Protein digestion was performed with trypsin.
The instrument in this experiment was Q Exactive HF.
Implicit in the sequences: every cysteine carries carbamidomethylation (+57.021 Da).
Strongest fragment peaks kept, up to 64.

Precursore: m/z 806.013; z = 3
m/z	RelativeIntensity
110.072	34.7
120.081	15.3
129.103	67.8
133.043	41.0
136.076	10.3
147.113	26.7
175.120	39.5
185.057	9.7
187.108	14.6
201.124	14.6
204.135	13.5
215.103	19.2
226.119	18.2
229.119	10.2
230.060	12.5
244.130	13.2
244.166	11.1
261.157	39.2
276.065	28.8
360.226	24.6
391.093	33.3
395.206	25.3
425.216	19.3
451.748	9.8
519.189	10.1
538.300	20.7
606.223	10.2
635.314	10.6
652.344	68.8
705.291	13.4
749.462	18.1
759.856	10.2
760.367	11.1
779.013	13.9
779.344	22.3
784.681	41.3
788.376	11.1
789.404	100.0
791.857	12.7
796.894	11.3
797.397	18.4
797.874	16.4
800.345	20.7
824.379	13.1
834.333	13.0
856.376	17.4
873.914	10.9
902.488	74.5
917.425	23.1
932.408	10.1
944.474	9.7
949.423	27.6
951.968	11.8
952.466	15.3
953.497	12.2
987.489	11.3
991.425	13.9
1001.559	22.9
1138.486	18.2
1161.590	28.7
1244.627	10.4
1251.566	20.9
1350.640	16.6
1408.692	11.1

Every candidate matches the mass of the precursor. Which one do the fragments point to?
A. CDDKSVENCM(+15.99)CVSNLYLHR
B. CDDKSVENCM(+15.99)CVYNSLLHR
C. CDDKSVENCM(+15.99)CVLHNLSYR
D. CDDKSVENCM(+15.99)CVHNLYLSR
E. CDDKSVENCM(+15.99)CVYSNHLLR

Chosen: C (CDDKSVENCM(+15.99)CVLHNLSYR). b and y ions matched in the spectrum: 14 for A, 14 for B, 19 for C, 15 for D and 14 for E.

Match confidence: 99%
Matched peaks: immonium H at 110.072; a1 at 133.043; immonium Y at 136.076; y1 at 175.120; internal-SV at 187.108; internal-LS at 201.124; internal-VE at 229.119; internal-DK at 244.130; b2 at 276.065; b3 at 391.093; y6^2 at 395.206; y3 at 425.216; y7^2 at 451.748; b4 at 519.189; y4 at 538.300; b5 at 606.223; y5-17 at 635.314; y5 at 652.344; b6 at 705.291; y12-64^2 at 759.856; precursor-64^3 at 784.681; y6 at 789.404; y12^2 at 791.857; precursor-17^3 at 800.345; y13-64^2 at 824.379; b7 at 834.333; y13^2 at 856.376; y7 at 902.488; y15-64^2 at 917.425; y15^2 at 949.423; y8 at 1001.559; y9 at 1161.590; y10-64 at 1244.627